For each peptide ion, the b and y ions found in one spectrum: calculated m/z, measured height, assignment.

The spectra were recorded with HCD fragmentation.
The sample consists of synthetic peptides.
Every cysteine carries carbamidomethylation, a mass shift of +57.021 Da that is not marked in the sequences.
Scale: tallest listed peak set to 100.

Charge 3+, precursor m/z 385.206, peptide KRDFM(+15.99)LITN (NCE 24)
133.061  100 [y1], 404.213  91 [b6²⁺], 460.755  68 [b7²⁺], 511.279  26 [b8²⁺], 807.418  21 [b6], 234.108  14 [y2], 347.671  9 [b5²⁺], 694.334  6 [b5]

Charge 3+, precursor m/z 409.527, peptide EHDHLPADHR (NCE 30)
312.178  100 [y2], 595.295  81 [y5], 298.151  70 [y5²⁺], 519.195  34 [b4], 498.242  28 [y4], 175.119  25 [y1], 382.136  7 [b3], 260.101  6 [b4²⁺]

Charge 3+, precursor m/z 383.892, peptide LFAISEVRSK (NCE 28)
705.389  100 [y6], 445.259  51 [y8²⁺], 518.793  36 [y9²⁺], 353.198  19 [y6²⁺], 409.740  17 [y7²⁺], 261.160  16 [b2], 818.473  16 [y7], 618.357  11 [y5], 147.113  10 [y1], 489.314  9 [y4]
332.197  6 [b3], 390.246  4 [y3], 889.510  4 [y8], 245.161  3 [y4²⁺]

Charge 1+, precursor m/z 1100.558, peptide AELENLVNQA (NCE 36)
201.087  100 [b2], 314.171  56 [b3], 670.341  43 [b6], 443.214  29 [b4], 557.257  29 [b5], 332.156  9 [y3], 218.114  8 [y2], 769.409  3 [b7]

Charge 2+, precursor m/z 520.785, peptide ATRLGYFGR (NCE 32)
175.119  100 [y1], 712.378  99 [y6], 599.294  79 [y5], 866.452  41 [b8], 662.362  35 [b6], 809.430  32 [b7], 329.193  32 [b3], 173.092  21 [b2], 379.209  14 [y3], 232.140  8 [y2]
434.743  6 [y7²⁺]

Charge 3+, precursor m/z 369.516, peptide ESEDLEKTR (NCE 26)
381.211  100 [y6²⁺], 489.249  51 [y8²⁺], 533.304  41 [y4], 323.698  40 [y5²⁺], 404.262  38 [y3], 445.733  36 [y7²⁺], 175.119  34 [y1], 276.167  28 [y2], 761.415  17 [y6], 217.082  6 [b2]
267.156  6 [y4²⁺], 646.388  5 [y5]

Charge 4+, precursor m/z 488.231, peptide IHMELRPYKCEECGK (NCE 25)
567.258  100 [y13³⁺], 612.945  77 [y14³⁺], 480.564  41 [y11³⁺], 251.150  29 [b2], 511.233  8 [b4], 391.644  8 [y6²⁺], 784.863  6 [y12²⁺], 720.342  6 [y11²⁺], 493.208  6 [y4], 585.750  5 [y9²⁺]
622.250  5 [y5], 523.578  5 [y12³⁺], 364.165  4 [y3], 782.281  4 [y6], 584.818  3 [b9²⁺], 390.713  3 [b6²⁺], 147.113  3 [y1], 382.191  3 [b3], 601.937  2 [b14³⁺], 443.558  2 [b10³⁺]
850.384  2 [y13²⁺], 204.134  2 [y2], 520.771  2 [b8²⁺], 486.572  2 [b11³⁺], 663.800  1 [y10²⁺], 390.835  1 [y9³⁺], 624.317  1 [b5], 529.587  1 [b12³⁺], 582.930  1 [b13³⁺], 390.215  1 [b9³⁺]
442.869  1 [y10³⁺]